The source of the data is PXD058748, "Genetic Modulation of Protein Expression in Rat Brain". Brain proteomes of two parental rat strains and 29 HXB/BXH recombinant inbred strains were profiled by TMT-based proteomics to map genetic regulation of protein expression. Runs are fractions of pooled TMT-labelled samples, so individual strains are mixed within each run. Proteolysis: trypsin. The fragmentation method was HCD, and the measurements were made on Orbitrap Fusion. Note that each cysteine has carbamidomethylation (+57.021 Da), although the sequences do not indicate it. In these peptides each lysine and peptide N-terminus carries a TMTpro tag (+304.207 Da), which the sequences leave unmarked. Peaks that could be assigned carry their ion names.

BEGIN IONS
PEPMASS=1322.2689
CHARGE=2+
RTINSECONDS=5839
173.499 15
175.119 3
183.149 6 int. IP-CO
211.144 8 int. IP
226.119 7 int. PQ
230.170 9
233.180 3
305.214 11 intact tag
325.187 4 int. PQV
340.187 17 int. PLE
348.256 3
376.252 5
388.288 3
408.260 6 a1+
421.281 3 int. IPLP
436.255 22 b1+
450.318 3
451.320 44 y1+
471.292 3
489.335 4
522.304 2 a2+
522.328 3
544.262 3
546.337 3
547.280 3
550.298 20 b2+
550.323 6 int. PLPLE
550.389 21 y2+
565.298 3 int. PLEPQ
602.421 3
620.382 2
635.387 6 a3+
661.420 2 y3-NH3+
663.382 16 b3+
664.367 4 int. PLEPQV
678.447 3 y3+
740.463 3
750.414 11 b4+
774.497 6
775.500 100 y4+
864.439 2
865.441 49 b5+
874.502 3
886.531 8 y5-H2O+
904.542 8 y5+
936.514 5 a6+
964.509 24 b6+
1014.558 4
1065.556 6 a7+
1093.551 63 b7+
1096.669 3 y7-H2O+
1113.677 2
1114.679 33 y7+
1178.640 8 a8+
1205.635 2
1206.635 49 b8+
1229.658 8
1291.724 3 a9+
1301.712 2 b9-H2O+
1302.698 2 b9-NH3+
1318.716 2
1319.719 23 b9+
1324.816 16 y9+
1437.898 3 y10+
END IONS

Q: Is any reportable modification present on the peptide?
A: Modifications to report: none.

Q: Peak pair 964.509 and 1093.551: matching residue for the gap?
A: The gap is 129.042, which matches glutamate (E), residue mass 129.043.

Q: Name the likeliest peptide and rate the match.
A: {"MNLSDVELIPLPLEPQVK": 0.99}